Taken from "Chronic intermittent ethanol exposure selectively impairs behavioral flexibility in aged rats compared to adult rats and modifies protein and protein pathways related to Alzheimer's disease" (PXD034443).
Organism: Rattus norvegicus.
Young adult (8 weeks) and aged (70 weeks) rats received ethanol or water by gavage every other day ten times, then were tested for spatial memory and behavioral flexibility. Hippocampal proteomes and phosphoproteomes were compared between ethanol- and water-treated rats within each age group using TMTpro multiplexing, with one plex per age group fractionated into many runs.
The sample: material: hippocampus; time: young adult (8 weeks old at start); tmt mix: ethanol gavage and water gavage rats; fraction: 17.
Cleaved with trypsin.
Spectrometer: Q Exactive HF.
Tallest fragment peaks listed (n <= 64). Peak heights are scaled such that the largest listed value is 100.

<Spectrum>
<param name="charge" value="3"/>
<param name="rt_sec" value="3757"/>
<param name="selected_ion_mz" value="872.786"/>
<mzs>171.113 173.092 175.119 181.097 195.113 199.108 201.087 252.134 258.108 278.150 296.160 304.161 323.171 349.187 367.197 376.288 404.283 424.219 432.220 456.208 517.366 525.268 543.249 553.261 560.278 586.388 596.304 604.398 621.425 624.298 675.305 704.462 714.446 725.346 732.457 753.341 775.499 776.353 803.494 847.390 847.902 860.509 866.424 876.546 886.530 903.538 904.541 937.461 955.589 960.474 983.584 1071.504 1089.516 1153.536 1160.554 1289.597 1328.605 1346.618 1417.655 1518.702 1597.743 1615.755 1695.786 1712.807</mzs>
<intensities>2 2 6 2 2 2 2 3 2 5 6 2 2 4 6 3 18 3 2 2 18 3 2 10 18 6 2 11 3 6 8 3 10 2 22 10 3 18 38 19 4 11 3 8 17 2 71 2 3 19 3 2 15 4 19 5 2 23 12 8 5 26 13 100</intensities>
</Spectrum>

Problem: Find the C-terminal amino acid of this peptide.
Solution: Arginine, R.

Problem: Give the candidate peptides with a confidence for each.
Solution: [TMTpro]-VLSQATPPTAGEAELATDQQER
Match confidence: 0.99
Other candidates: none

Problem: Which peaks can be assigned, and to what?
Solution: 171.113: internal-TP-CO; 173.092: internal-AT; 175.119: y1; 181.097: internal-TP-H2O; 195.113: internal-PP; 199.108: internal-TP; 201.087: internal-EA; 258.108: internal-QE; 278.150: internal-TPP-H2O; 296.160: internal-TPP; 304.161: y2; 367.197: internal-ATPP; 376.288: a1; 404.283: b1; 424.219: internal-PPTAG; 432.220: y3; 456.208: internal-PTAGE; 517.366: b2; 543.249: y4-NH3; 553.261: internal-PPTAGE; 560.278: y4; 586.388: b3-H2O; 604.398: b3; 675.305: y5; 704.462: a4; 714.446: b4-H2O; 732.457: b4; 775.499: a5; 776.353: y6; 803.494: b5; 847.390: y7; 847.902: y16-H2O^2+; 876.546: a6; 886.530: b6-H2O; 904.541: b6; 960.474: y8; 983.584: b7-H2O; 1071.504: y9-H2O; 1089.516: y9; 1160.554: y10; 1289.597: y11; 1328.605: y12-H2O; 1346.618: y12; 1417.655: y13; 1518.702: y14; 1597.743: y15-H2O; 1615.755: y15; 1695.786: y16-NH3; 1712.807: y16

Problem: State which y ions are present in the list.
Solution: y1, y2, y3, y4, y5, y6, y7, y8, y9, y10, y11, y12, y13, y14, y15 and y16.

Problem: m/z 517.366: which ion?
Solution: You are looking at b2 at m/z 517.366, which corresponds to the first 2 residues (VL), charge 1+.

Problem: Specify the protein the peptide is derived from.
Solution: Hsp70-binding protein 1 (Hspbp1, Q6IMX7), residues 97 to 118.